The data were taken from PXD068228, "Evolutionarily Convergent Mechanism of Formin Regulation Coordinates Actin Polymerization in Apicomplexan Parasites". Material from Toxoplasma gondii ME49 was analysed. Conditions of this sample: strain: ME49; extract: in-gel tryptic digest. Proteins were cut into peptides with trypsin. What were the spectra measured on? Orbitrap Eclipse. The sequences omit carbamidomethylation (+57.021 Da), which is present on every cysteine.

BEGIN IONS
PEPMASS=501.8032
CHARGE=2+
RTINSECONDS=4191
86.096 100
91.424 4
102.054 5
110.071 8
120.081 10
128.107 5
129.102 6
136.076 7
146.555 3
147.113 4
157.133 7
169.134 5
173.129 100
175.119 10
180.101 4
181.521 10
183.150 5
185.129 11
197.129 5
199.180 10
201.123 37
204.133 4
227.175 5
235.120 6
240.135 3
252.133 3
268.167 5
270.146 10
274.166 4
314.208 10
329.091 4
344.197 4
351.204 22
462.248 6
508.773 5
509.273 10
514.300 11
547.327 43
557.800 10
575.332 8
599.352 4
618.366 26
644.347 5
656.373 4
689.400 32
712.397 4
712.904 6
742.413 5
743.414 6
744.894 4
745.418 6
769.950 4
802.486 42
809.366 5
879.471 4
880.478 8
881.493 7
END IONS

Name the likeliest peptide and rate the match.
SILAAPVFGK
Reliability: 0.99

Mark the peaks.
147.11 is y1, 204.13 is y2, 351.20 is y3, 547.33 is y5, 274.17 is y5 2+, 618.37 is y6, 689.40 is y7, 802.49 is y8, 201.12 is b2, 314.21 is b3, 129.10 is y1-H2O, 173.13 is a2, 157.13 is LA-CO internal, 169.13 is PV-CO internal, 185.13 is LA internal, 197.13 is PV internal, 199.18 is IL-CO internal, 227.18 is IL internal, 240.14 is AAP internal, 268.17 is APV internal, 344.20 is PVF internal, 86.10 is imm. L/I, 120.08 is imm. F

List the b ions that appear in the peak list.
b2 and b3.

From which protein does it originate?
GAF domain-containing protein (TGME49_270800, S8GIX1), residues 493 to 502.

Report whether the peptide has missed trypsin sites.
Count: 0.

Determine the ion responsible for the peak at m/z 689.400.
The annotation at m/z 689.400 is y7, which stands for the last 7 residues (AAPVFGK), charge 1+.